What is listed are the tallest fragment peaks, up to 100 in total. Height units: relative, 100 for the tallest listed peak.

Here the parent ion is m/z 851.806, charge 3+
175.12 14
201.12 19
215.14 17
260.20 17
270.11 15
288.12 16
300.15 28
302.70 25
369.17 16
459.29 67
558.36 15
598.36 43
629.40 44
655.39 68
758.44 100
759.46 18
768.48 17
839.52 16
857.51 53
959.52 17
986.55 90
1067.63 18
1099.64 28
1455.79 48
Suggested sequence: IGETVEEVLKGDLAIEVEAVAQLK - 90%
Chemical formula: C113H193N27O39; Intensity explained: 67%; Cleavages seen: 10 of 23; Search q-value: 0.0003; Order taken from the database: I1-E3, T4-K10, G11-A14, A21-Q22, L23-K24
Annotated peaks:
* 201.12 = int TV
* 260.20 = y2
* 270.11 = int GET-H2O
* 288.12 = int GET
* 300.15 = b3
* 459.29 = y4
* 558.36 = y5
* 629.40 = y6
* 758.44 = y7
* 857.51 = y8
* 986.55 = y9
* 1099.64 = y10
* 1455.79 = y14

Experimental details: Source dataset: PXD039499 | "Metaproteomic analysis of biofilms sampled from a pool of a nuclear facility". Experimental condition: organism: biofilm bacterial community (Sphingomonas, Caulobacter, Acidovorax); material: biofilm scraped from pool wall; setting: storage pool for radioactive materials in a nuclear facility. The enzyme used for digestion was trypsin. Recorded on Q Exactive HF.